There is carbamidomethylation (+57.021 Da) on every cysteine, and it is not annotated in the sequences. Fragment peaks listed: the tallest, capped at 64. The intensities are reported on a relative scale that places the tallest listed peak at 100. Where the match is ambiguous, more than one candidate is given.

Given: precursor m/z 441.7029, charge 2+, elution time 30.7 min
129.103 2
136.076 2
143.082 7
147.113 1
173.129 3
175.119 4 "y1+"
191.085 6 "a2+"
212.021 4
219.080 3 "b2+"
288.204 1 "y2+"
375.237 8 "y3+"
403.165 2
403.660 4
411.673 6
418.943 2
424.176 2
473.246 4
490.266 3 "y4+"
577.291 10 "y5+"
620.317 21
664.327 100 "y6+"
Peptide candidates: {"SMSSDSLR": 0.99}
Modifications: none
Calculated monoisotopic mass: 881.3913 Da
Share of listed intensity explained: 70%
Bonds covered: 6 of 7
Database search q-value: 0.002
Organism: Homo sapiens
Observed mass: 881.391 Da
Order not fixed by the main ion series: S1-M2

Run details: Species sampled: Homo sapiens. Proteins were subjected to digestion with trypsin. Note that the instrument was Q Exactive.